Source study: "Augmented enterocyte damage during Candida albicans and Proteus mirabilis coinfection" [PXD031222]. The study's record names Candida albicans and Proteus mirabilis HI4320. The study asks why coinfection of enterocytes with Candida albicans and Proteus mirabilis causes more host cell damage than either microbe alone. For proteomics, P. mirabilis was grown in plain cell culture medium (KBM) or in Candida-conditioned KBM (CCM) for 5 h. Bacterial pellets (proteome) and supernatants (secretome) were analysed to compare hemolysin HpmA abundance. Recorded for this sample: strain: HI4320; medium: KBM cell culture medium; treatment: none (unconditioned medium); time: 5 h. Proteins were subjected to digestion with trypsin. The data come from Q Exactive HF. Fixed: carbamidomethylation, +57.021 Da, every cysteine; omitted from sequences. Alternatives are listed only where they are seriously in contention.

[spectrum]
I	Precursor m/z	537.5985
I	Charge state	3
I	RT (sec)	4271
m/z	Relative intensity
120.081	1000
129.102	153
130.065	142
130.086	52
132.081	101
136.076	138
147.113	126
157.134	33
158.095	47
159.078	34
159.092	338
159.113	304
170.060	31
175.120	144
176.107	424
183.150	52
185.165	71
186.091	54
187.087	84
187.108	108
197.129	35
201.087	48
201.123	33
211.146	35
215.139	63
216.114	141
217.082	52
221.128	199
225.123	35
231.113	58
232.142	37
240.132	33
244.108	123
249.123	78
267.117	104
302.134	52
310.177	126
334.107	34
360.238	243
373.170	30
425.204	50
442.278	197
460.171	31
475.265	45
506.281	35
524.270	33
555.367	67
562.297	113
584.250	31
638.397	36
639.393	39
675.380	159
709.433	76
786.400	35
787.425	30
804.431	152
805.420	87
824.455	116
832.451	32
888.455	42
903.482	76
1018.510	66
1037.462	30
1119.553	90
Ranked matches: {"FTGWTDVELSDKGR": 0.99}
Error: +0.0 ppm | Intensity explained: 48% | Bond coverage: 11 of 13 | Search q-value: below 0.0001 | Species: Proteus mirabilis | Order not fixed by the main ion series: F1-T2, G3-W4
Assigned peaks: y1 +R at 175.12, y2 +G at 232.14, y3 +K at 360.24, y4 +D at 475.27, y5 +S at 562.30, y6 +L at 675.38, y7 +E at 804.43, y8 +V at 903.48, y9 +D at 1018.51, y10 +T at 1119.55, b2 +FT at 249.12, y1-NH3 at 158.10, b2-H2O at 231.11, a2 at 221.13, internal-TG at 159.08, internal-LS at 201.12, internal-GW-CO at 216.11, internal-TD at 217.08, internal-GW at 244.11, imm(F) at 120.08, imm(W) at 159.09